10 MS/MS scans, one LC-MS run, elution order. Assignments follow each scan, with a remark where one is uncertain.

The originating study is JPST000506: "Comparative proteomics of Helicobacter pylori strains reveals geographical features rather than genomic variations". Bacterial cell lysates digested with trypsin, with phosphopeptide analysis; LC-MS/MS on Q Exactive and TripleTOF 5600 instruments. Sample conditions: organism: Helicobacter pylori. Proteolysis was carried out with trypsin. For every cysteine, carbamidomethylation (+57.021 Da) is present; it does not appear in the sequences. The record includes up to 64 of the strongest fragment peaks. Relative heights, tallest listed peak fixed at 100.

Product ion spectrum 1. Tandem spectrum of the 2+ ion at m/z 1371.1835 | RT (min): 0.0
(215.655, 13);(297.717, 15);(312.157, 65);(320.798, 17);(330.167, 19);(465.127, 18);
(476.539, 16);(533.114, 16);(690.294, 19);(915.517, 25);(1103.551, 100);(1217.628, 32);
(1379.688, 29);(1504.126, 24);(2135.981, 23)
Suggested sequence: DTLIYPYSFYVYLPVQNGENFAK [0.60]
Peak assignments:
(215.655, 13) <n/a>;(297.717, 15) <n/a>;(312.157, 65) <b3-H2O>;(320.798, 17) <n/a>;(330.167, 19) <b3>;(465.127, 18) <n/a>;
(476.539, 16) <n/a>;(533.114, 16) <n/a>;(690.294, 19) <n/a>;(915.517, 25) <n/a>;(1103.551, 100) <y10>;(1217.628, 32) <n/a>;
(1379.688, 29) <y12>;(1504.126, 24) <n/a>;(2135.981, 23) <n/a>

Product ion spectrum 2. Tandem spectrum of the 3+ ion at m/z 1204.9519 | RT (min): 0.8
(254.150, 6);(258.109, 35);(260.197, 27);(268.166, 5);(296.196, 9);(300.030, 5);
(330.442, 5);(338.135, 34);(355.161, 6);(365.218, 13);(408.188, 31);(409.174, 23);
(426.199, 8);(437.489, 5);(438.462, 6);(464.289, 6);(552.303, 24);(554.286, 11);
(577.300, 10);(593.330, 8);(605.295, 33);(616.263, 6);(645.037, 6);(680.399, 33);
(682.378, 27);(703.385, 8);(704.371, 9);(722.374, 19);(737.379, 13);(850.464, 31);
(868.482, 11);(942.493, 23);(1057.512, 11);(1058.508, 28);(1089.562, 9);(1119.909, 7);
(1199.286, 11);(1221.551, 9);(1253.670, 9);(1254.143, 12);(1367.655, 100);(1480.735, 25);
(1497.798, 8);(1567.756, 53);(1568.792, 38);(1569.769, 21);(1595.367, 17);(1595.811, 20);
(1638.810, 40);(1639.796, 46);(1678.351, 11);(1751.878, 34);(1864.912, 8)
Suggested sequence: QEPAPVVEEKPAVESGTIIASIYFDFDKYEIK [0.90]
PTMs: none
Share of listed intensity explained: 66%
Bonds covered: 14 of 31
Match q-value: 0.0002
Peak assignments:
(254.150, 6) <n/a>;(258.109, 35) <b2>;(260.197, 27) <y2>;(268.166, 5) <int(APV)>;(296.196, 9) <int(PVV)>;(300.030, 5) <n/a>;
(330.442, 5) <n/a>;(338.135, 34) <b3-NH3>;(355.161, 6) <b3>;(365.218, 13) <int(PAPV)>;(408.188, 31) <b4-H2O>;(409.174, 23) <b4-NH3>;
(426.199, 8) <b4>;(437.489, 5) <n/a>;(438.462, 6) <n/a>;(464.289, 6) <int(PAPVV)>;(552.303, 24) <y4>;(554.286, 11) <b10++>;
(577.300, 10) <n/a>;(593.330, 8) <int(PAPVVE)>;(605.295, 33) <b6-NH3>;(616.263, 6) <n/a>;(645.037, 6) <n/a>;(680.399, 33) <y5>;
(682.378, 27) <int(PVVEEK)>;(703.385, 8) <b7-H2O>;(704.371, 9) <b7-NH3>;(722.374, 19) <n/a>;(737.379, 13) <n/a>;(850.464, 31) <n/a>;
(868.482, 11) <n/a>;(942.493, 23) <y7>;(1057.512, 11) <y8>;(1058.508, 28) <n/a>;(1089.562, 9) <b10-H2O>;(1119.909, 7) <n/a>;
(1199.286, 11) <precursor-NH3+++>;(1221.551, 9) <n/a>;(1253.670, 9) <n/a>;(1254.143, 12) <n/a>;(1367.655, 100) <y10>;(1480.735, 25) <y11>;
(1497.798, 8) <n/a>;(1567.756, 53) <y12>;(1568.792, 38) <n/a>;(1569.769, 21) <n/a>;(1595.367, 17) <n/a>;(1595.811, 20) <n/a>;
(1638.810, 40) <y13>;(1639.796, 46) <n/a>;(1678.351, 11) <y30++>;(1751.878, 34) <y14>;(1864.912, 8) <n/a>

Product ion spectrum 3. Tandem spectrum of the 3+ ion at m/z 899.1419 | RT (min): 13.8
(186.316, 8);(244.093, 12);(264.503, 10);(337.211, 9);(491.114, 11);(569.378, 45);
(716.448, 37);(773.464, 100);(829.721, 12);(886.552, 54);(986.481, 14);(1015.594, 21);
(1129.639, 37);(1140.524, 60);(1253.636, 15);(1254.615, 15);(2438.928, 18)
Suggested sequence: GRYAYSELEALEAINEIGFPAIIR [0.90]
PTMs: none
Share of listed intensity explained: 77%
Bonds covered: 7 of 23
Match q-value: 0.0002
Peak assignments:
(186.316, 8) <n/a>;(244.093, 12) <int(NE)>;(264.503, 10) <n/a>;(337.211, 9) <n/a>;(491.114, 11) <n/a>;(569.378, 45) <y5>;
(716.448, 37) <y6>;(773.464, 100) <y7>;(829.721, 12) <n/a>;(886.552, 54) <y8>;(986.481, 14) <n/a>;(1015.594, 21) <y9>;
(1129.639, 37) <y10>;(1140.524, 60) <b10>;(1253.636, 15) <n/a>;(1254.615, 15) <n/a>;(2438.928, 18) <n/a>

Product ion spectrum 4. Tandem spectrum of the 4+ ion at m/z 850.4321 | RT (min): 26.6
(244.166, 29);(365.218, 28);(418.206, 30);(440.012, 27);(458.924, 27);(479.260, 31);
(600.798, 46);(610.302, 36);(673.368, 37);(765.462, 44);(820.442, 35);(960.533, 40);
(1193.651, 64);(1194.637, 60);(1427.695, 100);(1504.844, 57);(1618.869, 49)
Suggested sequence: DGM[Oxidation]NNLVTITFSQTEINPTIADEIFVFKPK [0.60]
Peak assignments:
(244.166, 29) <y2>;(365.218, 28) <n/a>;(418.206, 30) <n/a>;(440.012, 27) <n/a>;(458.924, 27) <n/a>;(479.260, 31) <n/a>;
(600.798, 46) <n/a>;(610.302, 36) <n/a>;(673.368, 37) <n/a>;(765.462, 44) <y6>;(820.442, 35) <n/a>;(960.533, 40) <n/a>;
(1193.651, 64) <y10>;(1194.637, 60) <n/a>;(1427.695, 100) <n/a>;(1504.844, 57) <y13>;(1618.869, 49) <y14>

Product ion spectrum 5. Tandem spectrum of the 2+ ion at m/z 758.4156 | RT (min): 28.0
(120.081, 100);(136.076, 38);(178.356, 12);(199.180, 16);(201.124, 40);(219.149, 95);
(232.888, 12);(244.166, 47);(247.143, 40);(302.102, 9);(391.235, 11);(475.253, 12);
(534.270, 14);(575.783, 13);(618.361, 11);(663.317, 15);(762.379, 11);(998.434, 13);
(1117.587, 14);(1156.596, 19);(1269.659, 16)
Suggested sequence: VFLDLFVQYFPK [0.90]
PTMs: none
Share of listed intensity explained: 65%
Bonds covered: 5 of 11
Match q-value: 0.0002
Peak assignments:
(120.081, 100) <Imm-F>;(136.076, 38) <Imm-Y>;(178.356, 12) <n/a>;(199.180, 16) <n/a>;(201.124, 40) <n/a>;(219.149, 95) <a2>;
(232.888, 12) <n/a>;(244.166, 47) <y2>;(247.143, 40) <b2>;(302.102, 9) <n/a>;(391.235, 11) <y3>;(475.253, 12) <b4>;
(534.270, 14) <n/a>;(575.783, 13) <n/a>;(618.361, 11) <n/a>;(663.317, 15) <n/a>;(762.379, 11) <n/a>;(998.434, 13) <n/a>;
(1117.587, 14) <n/a>;(1156.596, 19) <y9>;(1269.659, 16) <n/a>

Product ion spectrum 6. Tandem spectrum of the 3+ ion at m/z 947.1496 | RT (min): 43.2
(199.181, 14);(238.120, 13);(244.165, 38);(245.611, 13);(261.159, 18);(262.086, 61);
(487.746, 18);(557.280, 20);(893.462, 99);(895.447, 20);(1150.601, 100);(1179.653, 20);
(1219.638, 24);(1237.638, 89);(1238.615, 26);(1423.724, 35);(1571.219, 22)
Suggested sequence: NM[Oxidation]LSLTLNAANGSISVSGTVFEEDILK [0.60]
Peak assignments:
(199.181, 14) <n/a>;(238.120, 13) <n/a>;(244.165, 38) <n/a>;(245.611, 13) <n/a>;(261.159, 18) <n/a>;(262.086, 61) <b2>;
(487.746, 18) <n/a>;(557.280, 20) <b5-H2O>;(893.462, 99) <y7>;(895.447, 20) <n/a>;(1150.601, 100) <y10>;(1179.653, 20) <n/a>;
(1219.638, 24) <n/a>;(1237.638, 89) <y11>;(1238.615, 26) <n/a>;(1423.724, 35) <y13>;(1571.219, 22) <n/a>

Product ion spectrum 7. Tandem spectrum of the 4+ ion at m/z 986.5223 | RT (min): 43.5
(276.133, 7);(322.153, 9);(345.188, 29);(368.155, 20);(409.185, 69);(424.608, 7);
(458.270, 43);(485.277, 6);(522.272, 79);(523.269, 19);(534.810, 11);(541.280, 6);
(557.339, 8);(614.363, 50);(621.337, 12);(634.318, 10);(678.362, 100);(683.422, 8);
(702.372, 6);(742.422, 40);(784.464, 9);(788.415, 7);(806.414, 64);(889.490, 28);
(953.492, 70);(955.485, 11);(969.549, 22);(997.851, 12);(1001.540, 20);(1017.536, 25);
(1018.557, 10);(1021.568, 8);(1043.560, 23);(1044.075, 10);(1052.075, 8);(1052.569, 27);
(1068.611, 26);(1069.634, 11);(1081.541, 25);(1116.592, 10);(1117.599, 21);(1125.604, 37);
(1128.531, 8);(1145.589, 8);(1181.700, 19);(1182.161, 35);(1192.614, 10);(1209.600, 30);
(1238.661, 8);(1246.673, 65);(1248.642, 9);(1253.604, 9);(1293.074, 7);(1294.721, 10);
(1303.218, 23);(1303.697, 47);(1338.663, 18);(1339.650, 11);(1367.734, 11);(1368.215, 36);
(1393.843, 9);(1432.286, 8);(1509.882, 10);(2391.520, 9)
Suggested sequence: RLNSVLTGQVILVDNHQNTFIEIEQQFQGVLSM[Oxidation]R [0.45] or RLNSVLTGQVILVDHNQNTFIEIEQQFQGVLSM[Oxidation]R [0.40]
More than one peptide fits the precursor and some of the fragments.
Peak assignments under the best match:
(276.133, 7) <int(QF)>;(322.153, 9) <y2>;(345.188, 29) <y3-CH4SO>;(368.155, 20) <n/a>;(409.185, 69) <y3>;(424.608, 7) <n/a>;
(458.270, 43) <y4-CH4SO>;(485.277, 6) <b9++>;(522.272, 79) <y4>;(523.269, 19) <n/a>;(534.810, 11) <b10++>;(541.280, 6) <y9++>;
(557.339, 8) <y5-CH4SO>;(614.363, 50) <y6-CH4SO>;(621.337, 12) <y5>;(634.318, 10) <n/a>;(678.362, 100) <y6>;(683.422, 8) <b6>;
(702.372, 6) <n/a>;(742.422, 40) <y7-CH4SO>;(784.464, 9) <b7>;(788.415, 7) <y7-H2O>;(806.414, 64) <y7>;(889.490, 28) <y8-CH4SO>;
(953.492, 70) <y8>;(955.485, 11) <n/a>;(969.549, 22) <b9>;(997.851, 12) <n/a>;(1001.540, 20) <b18++>;(1017.536, 25) <n/a>;
(1018.557, 10) <n/a>;(1021.568, 8) <n/a>;(1043.560, 23) <b19-NH3++>;(1044.075, 10) <n/a>;(1052.075, 8) <b19++>;(1052.569, 27) <n/a>;
(1068.611, 26) <b10>;(1069.634, 11) <n/a>;(1081.541, 25) <y9>;(1116.592, 10) <b20-H2O++>;(1117.599, 21) <n/a>;(1125.604, 37) <b20++>;
(1128.531, 8) <n/a>;(1145.589, 8) <n/a>;(1181.700, 19) <b11>;(1182.161, 35) <b21++>;(1192.614, 10) <n/a>;(1209.600, 30) <y10>;
(1238.661, 8) <n/a>;(1246.673, 65) <b22++>;(1248.642, 9) <n/a>;(1253.604, 9) <n/a>;(1293.074, 7) <n/a>;(1294.721, 10) <b23-NH3++>;
(1303.218, 23) <b23++>;(1303.697, 47) <n/a>;(1338.663, 18) <y11>;(1339.650, 11) <n/a>;(1367.734, 11) <b24++>;(1368.215, 36) <n/a>;
(1393.843, 9) <b13>;(1432.286, 8) <n/a>;(1509.882, 10) <n/a>;(2391.520, 9) <n/a>

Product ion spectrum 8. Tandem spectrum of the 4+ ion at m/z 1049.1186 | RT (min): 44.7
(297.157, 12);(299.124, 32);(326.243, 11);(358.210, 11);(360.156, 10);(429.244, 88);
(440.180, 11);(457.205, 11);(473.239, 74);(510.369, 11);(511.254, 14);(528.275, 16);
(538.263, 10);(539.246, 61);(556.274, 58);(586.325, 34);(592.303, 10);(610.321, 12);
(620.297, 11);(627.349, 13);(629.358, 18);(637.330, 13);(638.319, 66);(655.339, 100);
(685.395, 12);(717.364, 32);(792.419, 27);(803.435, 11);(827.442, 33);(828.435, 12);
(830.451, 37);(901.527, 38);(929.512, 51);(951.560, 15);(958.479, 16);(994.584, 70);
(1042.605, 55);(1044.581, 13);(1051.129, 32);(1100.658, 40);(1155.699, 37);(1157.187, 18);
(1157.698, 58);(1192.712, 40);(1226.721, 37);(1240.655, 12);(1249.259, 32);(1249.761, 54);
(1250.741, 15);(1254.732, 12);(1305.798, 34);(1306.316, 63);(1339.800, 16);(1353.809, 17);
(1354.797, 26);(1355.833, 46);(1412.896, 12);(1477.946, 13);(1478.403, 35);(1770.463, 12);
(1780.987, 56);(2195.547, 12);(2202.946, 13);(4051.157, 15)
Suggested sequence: GDGLNVVPFIDIMLVLLAIVLSVSTFIAQGKIKVSLPNAK [0.90]
PTMs: none
Share of listed intensity explained: 57%
Bonds covered: 15 of 39
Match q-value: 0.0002
Peak assignments:
(297.157, 12) <n/a>;(299.124, 32) <n/a>;(326.243, 11) <int(LVL)>;(358.210, 11) <int(PFI)>;(360.156, 10) <int(DIM)>;(429.244, 88) <y4>;
(440.180, 11) <b5-NH3>;(457.205, 11) <b5>;(473.239, 74) <int(PFID)>;(510.369, 11) <n/a>;(511.254, 14) <n/a>;(528.275, 16) <a6>;
(538.263, 10) <b6-H2O>;(539.246, 61) <b6-NH3>;(556.274, 58) <b6>;(586.325, 34) <int(PFIDI)>;(592.303, 10) <n/a>;(610.321, 12) <n/a>;
(620.297, 11) <n/a>;(627.349, 13) <a7>;(629.358, 18) <y6>;(637.330, 13) <b7-H2O>;(638.319, 66) <b7-NH3>;(655.339, 100) <b7>;
(685.395, 12) <n/a>;(717.364, 32) <int(PFIDIM)>;(792.419, 27) <n/a>;(803.435, 11) <n/a>;(827.442, 33) <n/a>;(828.435, 12) <n/a>;
(830.451, 37) <n/a>;(901.527, 38) <y17++>;(929.512, 51) <n/a>;(951.560, 15) <n/a>;(958.479, 16) <n/a>;(994.584, 70) <y19++>;
(1042.605, 55) <y20-NH3++>;(1044.581, 13) <n/a>;(1051.129, 32) <y20++>;(1100.658, 40) <y21++>;(1155.699, 37) <n/a>;(1157.187, 18) <y22++>;
(1157.698, 58) <n/a>;(1192.712, 40) <y23++>;(1226.721, 37) <n/a>;(1240.655, 12) <b12>;(1249.259, 32) <y24++>;(1249.761, 54) <y24++ iso1>;
(1250.741, 15) <n/a>;(1254.732, 12) <n/a>;(1305.798, 34) <y25++>;(1306.316, 63) <n/a>;(1339.800, 16) <n/a>;(1353.809, 17) <y13>;
(1354.797, 26) <n/a>;(1355.833, 46) <n/a>;(1412.896, 12) <n/a>;(1477.946, 13) <n/a>;(1478.403, 35) <n/a>;(1770.463, 12) <n/a>;
(1780.987, 56) <n/a>;(2195.547, 12) <n/a>;(2202.946, 13) <n/a>;(4051.157, 15) <n/a>

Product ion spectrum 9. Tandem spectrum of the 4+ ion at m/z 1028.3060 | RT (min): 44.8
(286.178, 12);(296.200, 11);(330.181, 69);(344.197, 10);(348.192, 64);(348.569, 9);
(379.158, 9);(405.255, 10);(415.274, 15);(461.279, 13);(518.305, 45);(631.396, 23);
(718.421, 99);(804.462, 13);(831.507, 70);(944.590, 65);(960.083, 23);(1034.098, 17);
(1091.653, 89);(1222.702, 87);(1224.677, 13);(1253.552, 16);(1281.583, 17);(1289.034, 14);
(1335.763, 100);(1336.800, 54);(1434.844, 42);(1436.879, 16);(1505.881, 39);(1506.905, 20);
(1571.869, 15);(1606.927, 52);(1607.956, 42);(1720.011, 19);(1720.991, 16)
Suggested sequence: VFTIANFFSSNHDFITGFFVVLTAVLMFLISLGASRK [0.90]
PTMs: none
Share of listed intensity explained: 72%
Bonds covered: 14 of 36
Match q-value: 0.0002
Source protein: ATP synthase subunit a (atpB, P56085)
Residues: 5-41
Peak assignments:
(286.178, 12) <int(TIA)>;(296.200, 11) <n/a>;(330.181, 69) <b3-H2O>;(344.197, 10) <n/a>;(348.192, 64) <b3>;(348.569, 9) <n/a>;
(379.158, 9) <n/a>;(405.255, 10) <n/a>;(415.274, 15) <n/a>;(461.279, 13) <b4>;(518.305, 45) <y5>;(631.396, 23) <y6>;
(718.421, 99) <y7>;(804.462, 13) <n/a>;(831.507, 70) <y8>;(944.590, 65) <y9>;(960.083, 23) <n/a>;(1034.098, 17) <n/a>;
(1091.653, 89) <y10>;(1222.702, 87) <y11>;(1224.677, 13) <n/a>;(1253.552, 16) <n/a>;(1281.583, 17) <n/a>;(1289.034, 14) <n/a>;
(1335.763, 100) <y12>;(1336.800, 54) <n/a>;(1434.844, 42) <y13>;(1436.879, 16) <n/a>;(1505.881, 39) <y14>;(1506.905, 20) <n/a>;
(1571.869, 15) <n/a>;(1606.927, 52) <y15>;(1607.956, 42) <n/a>;(1720.011, 19) <y16>;(1720.991, 16) <n/a>

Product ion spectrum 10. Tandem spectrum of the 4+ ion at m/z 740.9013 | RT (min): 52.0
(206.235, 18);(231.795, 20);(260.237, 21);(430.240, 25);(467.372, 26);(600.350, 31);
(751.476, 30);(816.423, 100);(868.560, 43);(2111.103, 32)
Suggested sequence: IITTVLQVISNVIDYNMNISEAVSAPR [0.60]
Peak assignments:
(206.235, 18) <n/a>;(231.795, 20) <n/a>;(260.237, 21) <n/a>;(430.240, 25) <y4>;(467.372, 26) <n/a>;(600.350, 31) <y6>;
(751.476, 30) <b7-H2O>;(816.423, 100) <y8>;(868.560, 43) <b8>;(2111.103, 32) <n/a>